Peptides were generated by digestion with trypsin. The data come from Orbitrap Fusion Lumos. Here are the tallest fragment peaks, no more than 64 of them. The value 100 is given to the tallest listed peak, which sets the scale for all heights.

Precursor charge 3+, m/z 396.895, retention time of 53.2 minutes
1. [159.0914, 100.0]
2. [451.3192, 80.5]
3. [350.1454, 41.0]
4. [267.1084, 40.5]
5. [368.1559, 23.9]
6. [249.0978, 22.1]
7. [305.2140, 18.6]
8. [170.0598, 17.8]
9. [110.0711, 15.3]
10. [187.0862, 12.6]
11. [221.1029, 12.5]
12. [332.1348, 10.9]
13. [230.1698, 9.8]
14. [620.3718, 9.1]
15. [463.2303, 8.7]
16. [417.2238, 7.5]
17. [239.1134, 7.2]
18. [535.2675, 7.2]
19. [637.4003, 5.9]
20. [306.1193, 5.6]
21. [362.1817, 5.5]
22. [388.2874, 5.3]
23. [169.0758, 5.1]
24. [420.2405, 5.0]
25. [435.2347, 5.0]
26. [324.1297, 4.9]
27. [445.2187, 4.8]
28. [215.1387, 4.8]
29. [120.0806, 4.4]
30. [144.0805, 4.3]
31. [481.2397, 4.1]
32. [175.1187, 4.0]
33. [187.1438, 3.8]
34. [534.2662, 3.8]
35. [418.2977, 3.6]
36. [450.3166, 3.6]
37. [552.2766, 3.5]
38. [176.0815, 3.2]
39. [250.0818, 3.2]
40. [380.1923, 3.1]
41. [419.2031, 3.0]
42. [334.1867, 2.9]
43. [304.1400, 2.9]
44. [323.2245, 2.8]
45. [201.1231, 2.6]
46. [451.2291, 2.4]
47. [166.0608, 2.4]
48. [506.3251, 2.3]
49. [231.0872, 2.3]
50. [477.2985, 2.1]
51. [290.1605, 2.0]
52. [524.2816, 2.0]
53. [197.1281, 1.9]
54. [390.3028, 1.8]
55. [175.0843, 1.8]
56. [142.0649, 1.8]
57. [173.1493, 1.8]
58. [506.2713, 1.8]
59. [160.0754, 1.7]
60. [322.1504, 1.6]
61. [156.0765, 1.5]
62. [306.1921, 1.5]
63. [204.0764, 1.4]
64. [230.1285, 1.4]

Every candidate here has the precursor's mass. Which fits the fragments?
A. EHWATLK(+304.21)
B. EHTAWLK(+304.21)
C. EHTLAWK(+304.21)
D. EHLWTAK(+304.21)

Option C: EHTLAWK(+304.21).

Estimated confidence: 0.98
What each peak is: {"451.3192": "y1", "637.4003": "y2", "267.1084": "b2", "368.1559": "b3", "481.2397": "b4", "552.2766": "b5", "620.3718": "y2-17", "249.0978": "b2-18", "350.1454": "b3-18", "463.2303": "b4-18", "534.2662": "b5-18", "239.1134": "a2", "524.2816": "a5", "187.1438": "internal TL-28", "197.1281": "internal TL-18", "215.1387": "internal TL", "110.0711": "Imm-H", "159.0914": "Imm-W", "305.2140": "tag ion"}